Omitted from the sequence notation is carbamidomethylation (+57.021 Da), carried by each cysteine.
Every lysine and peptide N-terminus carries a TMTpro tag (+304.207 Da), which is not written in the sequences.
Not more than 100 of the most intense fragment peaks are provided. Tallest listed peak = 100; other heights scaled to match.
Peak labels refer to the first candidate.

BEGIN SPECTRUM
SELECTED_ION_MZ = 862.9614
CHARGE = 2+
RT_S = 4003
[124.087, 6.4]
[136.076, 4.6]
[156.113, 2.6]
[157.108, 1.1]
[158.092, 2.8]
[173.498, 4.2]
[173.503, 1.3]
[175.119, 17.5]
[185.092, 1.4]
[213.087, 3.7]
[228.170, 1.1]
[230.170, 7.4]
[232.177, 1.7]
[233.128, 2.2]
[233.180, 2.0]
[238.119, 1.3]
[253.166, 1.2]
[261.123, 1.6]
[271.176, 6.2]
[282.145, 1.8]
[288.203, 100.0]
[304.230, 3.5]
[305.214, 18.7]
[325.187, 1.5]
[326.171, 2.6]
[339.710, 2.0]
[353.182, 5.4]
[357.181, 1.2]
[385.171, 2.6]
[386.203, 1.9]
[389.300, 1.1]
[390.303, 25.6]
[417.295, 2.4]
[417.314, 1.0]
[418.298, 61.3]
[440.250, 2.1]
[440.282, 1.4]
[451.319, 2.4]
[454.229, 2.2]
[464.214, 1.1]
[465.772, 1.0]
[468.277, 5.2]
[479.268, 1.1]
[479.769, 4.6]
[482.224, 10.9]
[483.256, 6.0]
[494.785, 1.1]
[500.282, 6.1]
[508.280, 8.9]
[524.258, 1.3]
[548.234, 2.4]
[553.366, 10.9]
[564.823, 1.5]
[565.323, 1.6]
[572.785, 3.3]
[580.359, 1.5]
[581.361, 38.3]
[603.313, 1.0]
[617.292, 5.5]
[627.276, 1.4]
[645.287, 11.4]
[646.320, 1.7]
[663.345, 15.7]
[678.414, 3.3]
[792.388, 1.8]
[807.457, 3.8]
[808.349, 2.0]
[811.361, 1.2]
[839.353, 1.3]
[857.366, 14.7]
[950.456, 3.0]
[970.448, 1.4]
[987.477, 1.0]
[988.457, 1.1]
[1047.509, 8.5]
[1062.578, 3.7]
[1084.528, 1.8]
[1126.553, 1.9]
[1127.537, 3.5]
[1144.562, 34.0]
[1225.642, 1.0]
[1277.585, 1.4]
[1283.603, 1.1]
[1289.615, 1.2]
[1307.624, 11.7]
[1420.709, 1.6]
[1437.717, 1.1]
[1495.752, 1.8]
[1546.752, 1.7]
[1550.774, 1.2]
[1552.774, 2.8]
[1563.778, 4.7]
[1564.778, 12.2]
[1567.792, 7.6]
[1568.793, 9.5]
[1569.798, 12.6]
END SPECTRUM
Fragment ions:
136.076 → Imm-Y
157.108 → y1-H2O
158.092 → y1-NH3
175.119 → y1
185.092 → int PS
213.087 → int PD
233.128 → int YP-CO
261.123 → int YP
271.176 → y2-NH3
282.145 → int PPS
288.203 → y2
305.214 → whole tag
326.171 → int PDL
353.182 → int PPSA
385.171 → int PSAE
386.203 → y3-NH3
390.303 → a1
418.298 → b1
482.224 → int PPSAE
483.256 → y4-NH3
500.282 → y4
524.258 → y9++
548.234 → int PSAEY
553.366 → a2
572.785 → y10++
581.361 → b2
645.287 → int PPSAEY
646.320 → y5-NH3
663.345 → y5
678.414 → b3
792.388 → y6
950.456 → y8
1047.509 → y9
1062.578 → b7
1126.553 → y10-H2O
1127.537 → y10-NH3
1144.562 → y10
1225.642 → b8
1289.615 → y11-H2O
1307.624 → y11
1437.717 → b10
Best candidate: LYPPSAEYPDLR
Match probability: 0.99
Molecular formula: C74[13C]7H122N16[15N]2O23; Mass error: -1.3 ppm; Share of listed intensity explained: 72%; Cleavages seen: 9 of 11; Species: Rattus norvegicus; Order taken from the database: S5-A6, P9-D10

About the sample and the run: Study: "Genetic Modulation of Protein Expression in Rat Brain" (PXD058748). The biological source of the sample is Rattus norvegicus. Sample details: material: whole brain. Digest: trypsin. Fragmentation was carried out by HCD, with Orbitrap Fusion as the instrument.